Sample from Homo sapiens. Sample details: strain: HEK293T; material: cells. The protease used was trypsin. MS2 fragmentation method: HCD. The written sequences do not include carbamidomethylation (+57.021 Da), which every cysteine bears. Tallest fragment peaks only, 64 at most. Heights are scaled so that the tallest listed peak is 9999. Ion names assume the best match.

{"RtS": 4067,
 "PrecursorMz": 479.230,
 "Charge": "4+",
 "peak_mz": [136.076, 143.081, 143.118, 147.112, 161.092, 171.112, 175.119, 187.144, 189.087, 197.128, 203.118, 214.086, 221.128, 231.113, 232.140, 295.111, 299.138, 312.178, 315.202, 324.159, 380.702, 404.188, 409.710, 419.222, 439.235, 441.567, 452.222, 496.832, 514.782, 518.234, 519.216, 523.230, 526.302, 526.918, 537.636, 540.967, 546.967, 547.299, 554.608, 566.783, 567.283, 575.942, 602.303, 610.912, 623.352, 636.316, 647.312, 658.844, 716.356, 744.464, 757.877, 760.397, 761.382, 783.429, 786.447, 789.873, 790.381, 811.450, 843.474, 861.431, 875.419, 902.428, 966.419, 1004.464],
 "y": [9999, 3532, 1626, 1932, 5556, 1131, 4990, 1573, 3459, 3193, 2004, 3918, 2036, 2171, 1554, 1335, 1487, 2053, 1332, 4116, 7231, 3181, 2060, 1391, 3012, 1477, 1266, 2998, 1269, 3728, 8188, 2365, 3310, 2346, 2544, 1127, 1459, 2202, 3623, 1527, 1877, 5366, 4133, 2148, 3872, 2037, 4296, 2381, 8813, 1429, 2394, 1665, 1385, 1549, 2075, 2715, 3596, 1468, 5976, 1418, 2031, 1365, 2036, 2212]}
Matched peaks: 161.092 = a2 | 175.119 = y1 | 189.087 = b2 | 295.111 = FM[Oxidation] internal | 324.159 = y5²⁺ | 380.702 = y6²⁺ | 404.188 = y3 | 519.216 = y4 | 526.918 = y13³⁺ | 566.783 = y9²⁺ | 567.283 = y9²⁺+i | 575.942 = y14³⁺ | 602.303 = y10²⁺ | 647.312 = y5 | 658.844 = y11²⁺ | 716.356 = y12²⁺ | 757.877 = y13-CH4SO²⁺ | 760.397 = y6 | 789.873 = y13²⁺ | 790.381 = y13²⁺+i | 875.419 = y7 | 1004.464 = y8
Match: STFM[Oxidation]DLAKEDIKDNDR 0.99
Monoisotopic mass: 1912.8837 Da
Backbone bonds with an ion: 13 of 15
Taxon: Homo sapiens
Observed mass: 1912.891 Da